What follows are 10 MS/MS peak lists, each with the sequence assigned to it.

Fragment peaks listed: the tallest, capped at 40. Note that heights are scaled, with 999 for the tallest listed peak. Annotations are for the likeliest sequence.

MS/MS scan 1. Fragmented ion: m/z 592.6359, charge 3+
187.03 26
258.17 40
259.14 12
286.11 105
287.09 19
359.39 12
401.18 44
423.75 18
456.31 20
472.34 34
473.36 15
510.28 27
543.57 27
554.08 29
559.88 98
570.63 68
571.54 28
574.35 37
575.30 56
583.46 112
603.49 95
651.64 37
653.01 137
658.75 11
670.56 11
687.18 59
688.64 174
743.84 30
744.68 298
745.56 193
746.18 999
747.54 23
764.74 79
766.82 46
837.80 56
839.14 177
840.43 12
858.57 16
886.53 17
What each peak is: {"y11^2": 603.49, "y13^2": 688.64, "y14^2": 746.18, "y15^2": 839.14, "b2": 286.11, "b3": 401.18, "b14^2": 744.68, "a2": 258.17, "y10^2 or y15^3": 559.88, "y12^2 or b12^2": 653.01}
Best candidate: VWDAVSGDELMTLAHK[Label:2H(4)]
Posterior probability: 99%
Alternative assignments: nothing close
Formula: C78H118[2H]4N20O25S
Bonds covered: 5 of 15

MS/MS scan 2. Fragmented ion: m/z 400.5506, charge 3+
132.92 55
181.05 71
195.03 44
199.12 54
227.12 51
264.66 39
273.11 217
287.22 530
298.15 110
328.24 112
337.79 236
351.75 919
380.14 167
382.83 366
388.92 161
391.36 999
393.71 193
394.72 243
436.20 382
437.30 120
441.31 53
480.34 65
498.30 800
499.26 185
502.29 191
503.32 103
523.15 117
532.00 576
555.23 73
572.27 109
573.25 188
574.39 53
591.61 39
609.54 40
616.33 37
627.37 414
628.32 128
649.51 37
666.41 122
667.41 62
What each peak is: {"y1": 181.05, "y2": 328.24, "y3": 441.31, "y4": 498.30, "y5": 627.37, "y6^2": 382.83, "y7^3": 298.15, "y9^2": 532.00, "b2": 195.03, "b4": 436.20, "b5": 573.25, "b5^2": 287.22, "b6^2": 351.75, "b7^2": 380.14, "y4-H2O": 480.34, "b5-H2O": 555.23, "parent-H2O^3": 394.72, "b4+i": 437.30, "y4+i": 499.26, "b5+i": 574.39, "y5+i": 628.32}
Best candidate: HGLQHEGIFR[Label:13C(6)]
Posterior probability: 99%
Alternative assignments: nothing close
Formula: C47[13C]6H80N18O14
Bonds covered: 9 of 9

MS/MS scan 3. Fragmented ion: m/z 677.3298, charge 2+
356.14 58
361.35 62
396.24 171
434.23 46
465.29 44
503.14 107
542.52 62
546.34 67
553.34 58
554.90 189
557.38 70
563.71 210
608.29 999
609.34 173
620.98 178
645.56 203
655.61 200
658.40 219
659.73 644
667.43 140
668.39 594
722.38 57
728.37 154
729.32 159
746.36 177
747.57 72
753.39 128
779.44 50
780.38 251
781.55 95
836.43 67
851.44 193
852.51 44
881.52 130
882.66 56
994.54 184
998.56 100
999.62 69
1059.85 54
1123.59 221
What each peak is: {"y3": 396.24, "y5": 608.29, "y7": 780.38, "y8": 851.44, "y9": 998.56, "y10^2": 563.71, "y11^2": 620.98, "b3": 356.14, "b4": 503.14, "b7": 746.36, "y10-H2O^2": 554.90, "b5-NH3": 557.38, "b7-H2O": 728.37, "b7-NH3": 729.32, "a5": 546.34, "parent-H2O^2": 668.39, "y5+i": 609.34, "y7+i": 781.55, "y8+i": 852.51, "y9+i": 999.62}
Best candidate: INQM[Oxidation]ATAPDSQR[Label:13C(6)]
Posterior probability: 99%
Alternative assignments: nothing close
Formula: C47[13C]6H90N18O21S
Bonds covered: 7 of 11

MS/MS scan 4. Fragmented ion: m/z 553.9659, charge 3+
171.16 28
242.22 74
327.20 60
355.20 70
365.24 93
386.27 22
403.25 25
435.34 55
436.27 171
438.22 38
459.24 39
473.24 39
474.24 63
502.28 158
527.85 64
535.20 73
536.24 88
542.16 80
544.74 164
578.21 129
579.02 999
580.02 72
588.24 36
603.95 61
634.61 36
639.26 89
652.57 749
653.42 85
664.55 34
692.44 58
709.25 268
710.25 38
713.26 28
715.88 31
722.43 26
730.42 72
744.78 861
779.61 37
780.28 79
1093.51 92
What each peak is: {"y3": 365.24, "y4": 436.27, "y6": 664.55, "y9^2": 527.85, "y12^2": 692.44, "b5-H2O": 588.24, "b9-H2O": 1093.51, "b10-H2O^2": 603.95, "b11-H2O^2": 639.26, "y10^2 or a5": 578.21}
Best candidate: EFDLTK[Label:2H(4)]EEDLAALR[Label:13C(6)]
Posterior probability: 90%
Alternative assignments: nothing close
Formula: C66[13C]6H112[2H]4N18O26
Bonds covered: 5 of 13

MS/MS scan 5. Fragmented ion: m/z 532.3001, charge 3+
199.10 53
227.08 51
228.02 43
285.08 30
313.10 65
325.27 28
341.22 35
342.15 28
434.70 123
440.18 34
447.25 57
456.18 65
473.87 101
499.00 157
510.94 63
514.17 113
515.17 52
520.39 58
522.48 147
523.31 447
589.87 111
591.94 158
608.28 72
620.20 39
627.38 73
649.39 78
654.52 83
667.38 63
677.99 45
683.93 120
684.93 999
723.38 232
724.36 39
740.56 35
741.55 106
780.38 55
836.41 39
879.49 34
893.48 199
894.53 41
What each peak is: {"y7": 649.39, "y9^2": 434.70, "y10^2": 499.00, "y11^2": 591.94, "y12^2": 627.38, "y13^2": 684.93, "y14^2": 741.55, "b2": 227.08, "b8^2": 473.87, "b9^2": 522.48, "a2": 199.10}
Best candidate: LLDAWQGR[Label:13C(6)]PGASVGR[Label:13C(6)]
Posterior probability: 99%
Alternative assignments: nothing close
Formula: C57[13C]12H111N23O20
Bonds covered: 8 of 14

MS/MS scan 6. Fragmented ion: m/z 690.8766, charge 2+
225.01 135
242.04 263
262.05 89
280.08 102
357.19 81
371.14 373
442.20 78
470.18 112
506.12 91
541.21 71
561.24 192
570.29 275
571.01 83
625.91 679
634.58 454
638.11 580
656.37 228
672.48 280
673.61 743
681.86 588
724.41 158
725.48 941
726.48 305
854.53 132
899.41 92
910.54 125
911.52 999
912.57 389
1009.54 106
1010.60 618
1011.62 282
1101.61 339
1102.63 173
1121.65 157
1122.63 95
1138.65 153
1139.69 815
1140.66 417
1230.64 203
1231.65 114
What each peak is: {"y2": 280.08, "y4": 541.21, "y6": 725.48, "y7": 854.53, "y8": 911.52, "y9": 1010.60, "y9^2": 506.12, "y10": 1139.69, "y10^2": 570.29, "y11^2": 634.58, "b2": 242.04, "b3": 371.14, "b4": 470.18, "b6": 656.37, "b10": 1101.61, "b11": 1230.64, "y10-H2O": 1121.65, "b2-NH3": 225.01, "a4": 442.20, "parent-H2O^2": 681.86, "y6+i": 726.48, "y8+i": 912.57, "y9+i": 1011.62, "b10+i": 1102.63, "y10+i": 1140.66, "b11+i": 1231.65}
Best candidate: IQEVGEPSK[Label:2H(4)]EEK[Label:2H(4)]
Posterior probability: 99%
Alternative assignments: nothing close
Formula: C58H89[2H]8N15O23
Bonds covered: 9 of 11

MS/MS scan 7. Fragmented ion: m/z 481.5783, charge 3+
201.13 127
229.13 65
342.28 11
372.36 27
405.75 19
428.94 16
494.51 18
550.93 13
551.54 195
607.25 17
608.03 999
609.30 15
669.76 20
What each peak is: {"y5^2": 372.36, "y8^2": 551.54, "y9^2": 608.03, "b2": 229.13, "a2": 201.13}
Best candidate: DIINMLFYHDR[Label:13C(6)]
Posterior probability: 99%
Alternative assignments: nothing close
Formula: C59[13C]6H97N17O18S
Bonds covered: 3 of 10

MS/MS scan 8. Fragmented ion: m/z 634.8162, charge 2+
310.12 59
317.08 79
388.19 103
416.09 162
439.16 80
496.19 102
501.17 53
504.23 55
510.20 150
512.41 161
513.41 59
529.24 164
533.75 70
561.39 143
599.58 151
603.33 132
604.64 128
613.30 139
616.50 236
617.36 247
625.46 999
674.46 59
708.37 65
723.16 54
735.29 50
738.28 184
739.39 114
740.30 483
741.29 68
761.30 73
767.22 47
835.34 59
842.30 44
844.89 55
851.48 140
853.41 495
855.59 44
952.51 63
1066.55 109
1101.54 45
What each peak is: {"y2": 310.12, "y3": 439.16, "y4": 510.20, "y6": 740.30, "y7": 853.41, "y8": 952.51, "y9": 1066.55, "y9^2": 533.75, "y10^2": 599.58, "b3": 317.08, "b4": 416.09, "b5": 529.24, "y7-H2O": 835.34, "b6-NH3": 613.30, "a4": 388.19, "a5": 501.17, "parent-H2O^2": 625.46}
Best candidate: AMNVLTEAEER[Label:13C(6)]
Posterior probability: 99%
Alternative assignments: nothing close
Formula: C45[13C]6H87N15O20S
Bonds covered: 8 of 10

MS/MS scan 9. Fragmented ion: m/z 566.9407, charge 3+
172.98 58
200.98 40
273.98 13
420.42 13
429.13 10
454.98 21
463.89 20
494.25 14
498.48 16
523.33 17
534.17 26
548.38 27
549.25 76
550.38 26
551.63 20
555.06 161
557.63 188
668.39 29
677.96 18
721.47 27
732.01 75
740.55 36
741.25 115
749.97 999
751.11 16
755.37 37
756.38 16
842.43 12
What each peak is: {"y6": 668.39, "y7": 755.37, "y8": 842.43, "y14^2": 721.47, "y15^2": 749.97, "b2": 200.98, "y11-NH3^2": 557.63, "y15-NH3^2 or y15-H2O^2": 741.25, "y7+i": 756.38}
Best candidate: SLGSSHSNSSSSSLTEK[Label:2H(4)]
Posterior probability: 90%
Alternative assignments: nothing close
Formula: C66H107[2H]4N21O31
Bonds covered: 5 of 16

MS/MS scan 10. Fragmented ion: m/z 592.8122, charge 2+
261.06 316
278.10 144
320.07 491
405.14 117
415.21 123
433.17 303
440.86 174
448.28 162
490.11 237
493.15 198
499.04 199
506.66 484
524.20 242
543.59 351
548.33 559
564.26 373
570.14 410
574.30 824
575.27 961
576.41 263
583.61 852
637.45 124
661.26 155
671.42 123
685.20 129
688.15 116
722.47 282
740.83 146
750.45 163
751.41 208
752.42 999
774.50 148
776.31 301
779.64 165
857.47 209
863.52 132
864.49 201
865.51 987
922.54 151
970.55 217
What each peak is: {"y4": 524.20, "y5": 637.45, "y6": 752.42, "y7": 865.51, "y8^2": 506.66, "b3": 320.07, "b4": 433.17, "b5": 548.33, "b6": 661.26, "b4-H2O": 415.21, "a4": 405.14, "parent-H2O^2": 583.61}
Best candidate: DGFIDLMELK[Label:2H(4)]
Posterior probability: 99%
Alternative assignments: nothing close
Formula: C53H81[2H]4N11O17S
Bonds covered: 5 of 9

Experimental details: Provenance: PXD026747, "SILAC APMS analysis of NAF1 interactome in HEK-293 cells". Sample species: Homo sapiens. The digesting enzyme was trypsin. The experiment used LTQ Orbitrap Elite as its mass spectrometer. The fragment scans are low resolution (about ±0.5 m/z).